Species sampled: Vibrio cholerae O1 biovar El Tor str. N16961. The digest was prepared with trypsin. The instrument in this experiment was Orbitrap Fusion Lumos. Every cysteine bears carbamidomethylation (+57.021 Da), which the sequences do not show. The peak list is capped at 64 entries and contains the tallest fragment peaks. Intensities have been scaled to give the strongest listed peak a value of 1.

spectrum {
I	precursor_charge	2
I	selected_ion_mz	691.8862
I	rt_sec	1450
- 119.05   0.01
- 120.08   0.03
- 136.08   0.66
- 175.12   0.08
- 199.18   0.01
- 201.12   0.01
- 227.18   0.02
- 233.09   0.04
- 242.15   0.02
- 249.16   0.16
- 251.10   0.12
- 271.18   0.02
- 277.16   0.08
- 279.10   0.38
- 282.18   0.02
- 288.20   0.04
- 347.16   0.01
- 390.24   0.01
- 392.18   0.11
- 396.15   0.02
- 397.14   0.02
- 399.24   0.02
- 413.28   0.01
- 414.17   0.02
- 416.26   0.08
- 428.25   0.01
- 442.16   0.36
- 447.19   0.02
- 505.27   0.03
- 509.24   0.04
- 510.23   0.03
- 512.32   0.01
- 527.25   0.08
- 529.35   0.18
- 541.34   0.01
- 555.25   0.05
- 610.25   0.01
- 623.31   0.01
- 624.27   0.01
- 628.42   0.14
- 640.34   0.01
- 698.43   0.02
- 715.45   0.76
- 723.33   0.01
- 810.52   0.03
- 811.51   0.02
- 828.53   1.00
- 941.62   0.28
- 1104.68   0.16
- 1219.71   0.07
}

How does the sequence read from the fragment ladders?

The precursor appears at m/z 691.8862 with charge 2+; its neutral mass is 1381.758 Da.

y series, reading in from the C-terminus, initial value water plus a proton (19.018):
y1 175.12: +156.10 = R
y2 288.20: +113.08 = L/I
y3 416.26: +128.06 = Q
y4 529.35: +113.09 = L/I
y5 628.42: +99.07 = V
y6 715.45: +87.03 = S
y7 828.53: +113.08 = L/I
y8 941.62: +113.09 = L/I
y9 1104.68: +163.06 = Y
y10 1219.71: +115.03 = D
MH+ minus the last y ion: 163.06 = Y

The b ladder begins at 1.007 (a proton) and is read from the N-terminus:
b2 279.10: +278.09 = tentatively D + Y, or F + M, or M + M(+15.99), order unknown
b3 442.16: +163.06 = Y
b4 555.25: +113.09 = L/I

Matched to YDYILSVLQLR, 1381.761 Da calc. These steps cannot tell L from I.

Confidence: confident
Labelled peaks:
828.53 y7
715.45 y6
136.08 Y immonium
279.10 b2
442.16 b3
941.62 y8
529.35 y4
1104.68 y9
249.16 internal-YI-CO
628.42 y5
251.10 a2
392.18 internal-DYI
277.16 internal-YI
527.25 a4
416.26 y3
175.12 y1
1219.71 y10
555.25 b4
288.20 y2
810.52 y7-H2O
505.27 internal-DYIL
811.51 y7-NH3
414.17 a3
242.15 internal-LQ
399.24 y3-NH3
271.18 y2-NH3
227.18 internal-IL
698.43 y6-NH3
512.32 y4-NH3
199.18 internal-IL-CO
390.24 internal-YIL
428.25 internal-SVLQ
201.12 internal-LS
413.28 internal-ILSV